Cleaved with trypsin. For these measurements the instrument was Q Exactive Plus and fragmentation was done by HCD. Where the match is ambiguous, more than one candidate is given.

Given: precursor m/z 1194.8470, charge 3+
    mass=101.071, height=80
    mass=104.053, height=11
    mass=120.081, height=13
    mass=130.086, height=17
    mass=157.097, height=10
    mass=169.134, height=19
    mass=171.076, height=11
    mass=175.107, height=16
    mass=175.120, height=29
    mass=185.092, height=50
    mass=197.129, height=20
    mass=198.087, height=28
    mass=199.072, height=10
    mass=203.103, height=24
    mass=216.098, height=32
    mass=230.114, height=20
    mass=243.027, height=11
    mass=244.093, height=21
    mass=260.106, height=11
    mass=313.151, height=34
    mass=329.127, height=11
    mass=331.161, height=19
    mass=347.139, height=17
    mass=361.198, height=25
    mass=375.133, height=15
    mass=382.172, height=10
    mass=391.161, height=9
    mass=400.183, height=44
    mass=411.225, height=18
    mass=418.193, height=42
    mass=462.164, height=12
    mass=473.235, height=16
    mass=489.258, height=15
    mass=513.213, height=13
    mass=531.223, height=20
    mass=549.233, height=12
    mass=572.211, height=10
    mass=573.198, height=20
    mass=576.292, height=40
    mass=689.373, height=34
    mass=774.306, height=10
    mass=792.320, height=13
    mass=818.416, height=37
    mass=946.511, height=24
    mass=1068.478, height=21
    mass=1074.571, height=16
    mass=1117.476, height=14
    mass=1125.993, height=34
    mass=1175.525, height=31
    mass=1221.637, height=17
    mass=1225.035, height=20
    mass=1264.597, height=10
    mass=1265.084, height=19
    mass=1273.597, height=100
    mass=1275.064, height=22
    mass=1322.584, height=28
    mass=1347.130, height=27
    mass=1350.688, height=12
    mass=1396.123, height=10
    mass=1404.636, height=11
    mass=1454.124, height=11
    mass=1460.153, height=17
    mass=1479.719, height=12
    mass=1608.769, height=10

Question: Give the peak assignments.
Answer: y1 +R 175.120, y2 +W 361.198, y3 +Q 489.258, y4 +S 576.292, y5 +L 689.373, y6 +E 818.416, y7 +K 946.511, y8 +Q 1074.571, y9 +F 1221.637, y10 +E 1350.688, y11 +E 1479.719, y12 +E 1608.769, y17++ 1117.476, y21++ 1322.584, y22++ +F 1396.123, b2 +TT 203.103, b3 +Q 331.161, b4 +S 418.193, b5 +M 549.233, b7 +QD 792.320, y17-H3PO4++ 1068.478, y18-H3PO4++ 1125.993, y19-H3PO4++ 1175.525, y21-H3PO4++ 1273.597, y22-H3PO4++ 1347.130, y23-H3PO4++ 1404.636, b2-H2O 185.092, b3-H2O 313.151, b4-H2O 400.183, b5-H2O 531.223, b7-H2O 774.306, a2 175.107, int PV-CO 169.134, int PV 197.129, int QS-H2O 198.087, int QS 216.098, int TQ 230.114, int QD 244.093, int MQ 260.106, int QSM-H2O 329.127, int QSM 347.139, int MQD 375.133, int QDF 391.161, int PVVD 411.225, int SMQD 462.164, immonium Q 101.071, immonium M 104.053, immonium F 120.081

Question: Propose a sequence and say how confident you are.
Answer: TTQSMQDFPVVDS[+79.9663]EEEAEEEFQKELSQWR
P(correct): 99%

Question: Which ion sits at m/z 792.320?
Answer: m/z 792.320 = b7; the first 7 residues (TTQSMQD), charge 1+.